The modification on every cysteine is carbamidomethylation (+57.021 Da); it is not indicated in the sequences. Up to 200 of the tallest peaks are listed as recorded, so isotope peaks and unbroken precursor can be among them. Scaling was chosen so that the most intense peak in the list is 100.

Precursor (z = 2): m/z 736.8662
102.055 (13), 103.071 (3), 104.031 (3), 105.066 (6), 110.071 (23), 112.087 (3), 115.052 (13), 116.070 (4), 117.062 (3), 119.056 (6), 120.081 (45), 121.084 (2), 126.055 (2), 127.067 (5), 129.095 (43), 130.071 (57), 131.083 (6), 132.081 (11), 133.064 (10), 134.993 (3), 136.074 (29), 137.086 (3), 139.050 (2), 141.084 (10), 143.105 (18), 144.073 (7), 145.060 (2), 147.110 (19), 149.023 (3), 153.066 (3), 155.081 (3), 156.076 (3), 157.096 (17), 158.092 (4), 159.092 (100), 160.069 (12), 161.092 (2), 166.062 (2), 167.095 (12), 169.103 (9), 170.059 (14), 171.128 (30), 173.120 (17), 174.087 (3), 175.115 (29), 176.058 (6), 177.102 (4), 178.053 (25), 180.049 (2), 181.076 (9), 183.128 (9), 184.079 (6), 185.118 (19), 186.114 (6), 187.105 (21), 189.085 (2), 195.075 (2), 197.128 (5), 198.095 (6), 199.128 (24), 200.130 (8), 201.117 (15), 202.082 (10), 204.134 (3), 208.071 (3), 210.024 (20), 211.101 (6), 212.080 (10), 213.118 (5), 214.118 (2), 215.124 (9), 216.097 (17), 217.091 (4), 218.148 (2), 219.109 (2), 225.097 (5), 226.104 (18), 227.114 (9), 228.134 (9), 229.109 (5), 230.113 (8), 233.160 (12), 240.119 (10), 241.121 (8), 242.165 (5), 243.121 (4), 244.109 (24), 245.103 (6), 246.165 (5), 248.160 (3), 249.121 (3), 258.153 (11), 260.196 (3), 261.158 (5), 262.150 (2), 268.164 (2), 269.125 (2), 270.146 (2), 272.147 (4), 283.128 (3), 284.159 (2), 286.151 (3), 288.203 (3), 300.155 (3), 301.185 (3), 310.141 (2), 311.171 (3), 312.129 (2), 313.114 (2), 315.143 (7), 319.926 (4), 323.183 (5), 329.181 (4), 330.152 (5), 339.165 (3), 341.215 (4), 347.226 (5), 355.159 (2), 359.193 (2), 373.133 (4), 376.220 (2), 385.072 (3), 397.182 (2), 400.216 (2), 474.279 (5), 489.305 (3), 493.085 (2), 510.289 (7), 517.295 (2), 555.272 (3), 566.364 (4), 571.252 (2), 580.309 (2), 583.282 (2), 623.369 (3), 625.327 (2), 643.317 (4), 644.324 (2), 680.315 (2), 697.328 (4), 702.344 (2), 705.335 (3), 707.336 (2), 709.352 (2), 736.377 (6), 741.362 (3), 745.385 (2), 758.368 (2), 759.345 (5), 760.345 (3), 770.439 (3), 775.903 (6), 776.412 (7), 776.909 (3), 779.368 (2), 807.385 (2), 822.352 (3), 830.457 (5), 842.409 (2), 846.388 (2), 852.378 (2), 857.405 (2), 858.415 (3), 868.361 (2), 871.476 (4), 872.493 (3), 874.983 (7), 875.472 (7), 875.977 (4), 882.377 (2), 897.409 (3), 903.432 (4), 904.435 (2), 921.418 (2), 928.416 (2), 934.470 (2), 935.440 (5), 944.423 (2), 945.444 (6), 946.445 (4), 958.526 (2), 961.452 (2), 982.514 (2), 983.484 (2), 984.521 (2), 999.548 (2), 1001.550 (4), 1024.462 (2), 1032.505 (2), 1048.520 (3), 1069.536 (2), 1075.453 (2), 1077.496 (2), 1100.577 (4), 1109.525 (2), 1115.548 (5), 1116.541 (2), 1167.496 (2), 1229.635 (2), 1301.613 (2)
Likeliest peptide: NEETQTFIYSLK
Match confidence: fairly confident, 90%
Could also be: -
Modifications: none
Monoisotopic mass: 1471.7195 Da
Precursor error: -1.1 ppm
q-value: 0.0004
From protein: Fibronectin type III and SPRY domain-containing protein 1 (Fsd1, Q7TPM6)
Residues: 19-30
Organism: Mus musculus
Stretches of unproven order: N1-E2
Marked peaks:
- y1, 147.110
- y2, 260.196
- y3, 347.226
- y4, 510.289
- y5, 623.369
- y6, 770.439
- y7, 871.476
- y8, 999.548
- y9, 1100.577
- y10, 1229.635
- b3, 373.133
- y8-NH3, 982.514
- a2, 216.097
- Imm-E, 102.055
- Imm-F, 120.081
- Imm-Y, 136.074
- Imm-F iso1, 121.084

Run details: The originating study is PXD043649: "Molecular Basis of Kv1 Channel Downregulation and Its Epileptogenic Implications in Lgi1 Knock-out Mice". Species sampled: Mus musculus. Experimental condition: extract: anti-Kv1.2 immunoprecipitate (CHAPS-solubilised). enzyme=trypsin. Acquisition instrument: Q Exactive.